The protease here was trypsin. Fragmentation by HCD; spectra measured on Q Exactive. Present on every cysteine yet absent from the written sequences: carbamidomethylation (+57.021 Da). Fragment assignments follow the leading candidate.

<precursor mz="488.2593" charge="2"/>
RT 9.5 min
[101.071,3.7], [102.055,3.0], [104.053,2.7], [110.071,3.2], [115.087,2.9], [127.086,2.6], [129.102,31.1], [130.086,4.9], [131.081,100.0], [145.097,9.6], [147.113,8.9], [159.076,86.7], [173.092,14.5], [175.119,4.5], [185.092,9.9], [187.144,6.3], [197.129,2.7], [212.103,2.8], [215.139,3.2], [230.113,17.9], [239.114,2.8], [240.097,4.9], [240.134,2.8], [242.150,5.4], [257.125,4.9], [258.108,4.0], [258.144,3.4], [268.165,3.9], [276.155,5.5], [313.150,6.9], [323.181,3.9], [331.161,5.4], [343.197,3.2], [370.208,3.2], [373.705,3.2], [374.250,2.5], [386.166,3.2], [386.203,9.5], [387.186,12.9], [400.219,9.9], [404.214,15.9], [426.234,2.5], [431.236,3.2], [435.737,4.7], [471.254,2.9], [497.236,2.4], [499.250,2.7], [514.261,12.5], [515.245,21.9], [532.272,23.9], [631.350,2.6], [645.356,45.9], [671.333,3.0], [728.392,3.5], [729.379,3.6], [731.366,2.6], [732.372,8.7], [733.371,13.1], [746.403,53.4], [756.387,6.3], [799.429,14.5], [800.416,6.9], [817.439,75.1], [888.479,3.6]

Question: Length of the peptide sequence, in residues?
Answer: 9 residues.

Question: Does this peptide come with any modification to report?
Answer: Modifications to report: none.

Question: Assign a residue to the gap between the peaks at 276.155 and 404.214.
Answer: Taking the difference yields 128.059, in agreement with glutamine (Q), residue mass 128.059.

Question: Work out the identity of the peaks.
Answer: 147.113 [y1 +K], 276.155 [y2 +E], 404.214 [y3 +Q], 532.272 [y4 +Q], 645.356 [y5 +L], 323.181 [y5++], 746.403 [y6 +T], 373.705 [y6++], 817.439 [y7 +A], 888.479 [y8 +A], 159.076 [b2 +SA], 230.113 [b3 +A], 331.161 [b4 +T], 129.102 [y1-H2O], 130.086 [y1-NH3], 258.144 [y2-H2O], 386.203 [y3-H2O], 387.186 [y3-NH3], 514.261 [y4-H2O], 515.245 [y4-NH3], 728.392 [y6-H2O], 729.379 [y6-NH3], 799.429 [y7-H2O], 800.416 [y7-NH3], 400.219 [y7-H2O++], 435.737 [y8-H2O++], 212.103 [b3-H2O], 313.150 [b4-H2O], 426.234 [b5-H2O], 131.081 [a2], 145.097 [internal AT-CO], 173.092 [internal AT], 187.144 [internal TL-CO], 197.129 [internal TL-H2O], 215.139 [internal TL], 240.097 [internal QE-H2O], 242.150 [internal LQ], 257.125 [internal QQ], 258.108 [internal QE], 343.197 [internal TLQ], 370.208 [internal LQQ], 386.166 [internal QQE], 471.254 [internal TLQQ], 499.250 [internal LQQE], 101.071 [imm. Q], 102.055 [imm. E]

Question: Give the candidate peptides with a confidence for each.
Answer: SAATLQQEK
Assignment confidence: confident